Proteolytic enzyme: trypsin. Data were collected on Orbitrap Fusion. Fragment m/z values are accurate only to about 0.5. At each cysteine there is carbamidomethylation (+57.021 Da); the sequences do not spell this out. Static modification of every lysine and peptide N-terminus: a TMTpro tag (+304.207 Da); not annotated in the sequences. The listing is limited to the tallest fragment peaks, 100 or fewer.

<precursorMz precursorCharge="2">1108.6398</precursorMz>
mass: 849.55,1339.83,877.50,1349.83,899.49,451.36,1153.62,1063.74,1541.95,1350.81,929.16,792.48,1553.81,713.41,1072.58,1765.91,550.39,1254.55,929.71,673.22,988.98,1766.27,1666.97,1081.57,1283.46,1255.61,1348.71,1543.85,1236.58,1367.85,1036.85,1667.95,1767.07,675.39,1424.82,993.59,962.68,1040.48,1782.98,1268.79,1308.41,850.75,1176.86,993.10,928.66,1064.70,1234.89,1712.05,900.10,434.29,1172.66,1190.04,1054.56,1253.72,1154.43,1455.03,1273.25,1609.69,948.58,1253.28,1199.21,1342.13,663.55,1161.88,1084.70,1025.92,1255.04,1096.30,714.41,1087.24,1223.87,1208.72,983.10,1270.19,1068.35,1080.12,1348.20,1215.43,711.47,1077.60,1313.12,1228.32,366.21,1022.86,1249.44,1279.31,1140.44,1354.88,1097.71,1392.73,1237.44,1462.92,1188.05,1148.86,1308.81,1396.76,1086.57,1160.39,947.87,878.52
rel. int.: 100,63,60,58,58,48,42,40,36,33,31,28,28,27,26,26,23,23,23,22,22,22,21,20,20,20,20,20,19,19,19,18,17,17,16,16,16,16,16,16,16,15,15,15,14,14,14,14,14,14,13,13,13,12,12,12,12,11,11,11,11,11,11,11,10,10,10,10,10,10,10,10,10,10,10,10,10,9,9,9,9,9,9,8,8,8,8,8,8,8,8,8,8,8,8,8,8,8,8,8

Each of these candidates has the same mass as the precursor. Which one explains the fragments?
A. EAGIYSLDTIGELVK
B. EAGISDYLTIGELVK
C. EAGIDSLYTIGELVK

B fits best. Matched b and y ions per candidate: 19 for A, 24 for B and 22 for C.

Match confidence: confident
Identified fragments: b1 434.29, y1 451.36, y2 550.39, y3 663.55, b4 675.39, y4 792.48, y5 849.55, b6 877.50, b6+i 878.52, y6 962.68, b7 1040.48, y7 1063.74, y7+i 1064.70, b8 1153.62, b8+i 1154.43, y8 1176.86, b9-H2O 1236.58, b9-H2O+i 1237.44, y9 1339.83, b10-H2O 1349.83, b10-H2O+i 1350.81, b10 1367.85, b11 1424.82, y11 1541.95, b12 1553.81, b13 1666.97, b13+i 1667.95, y13 1712.05, b14 1765.91, y14 1782.98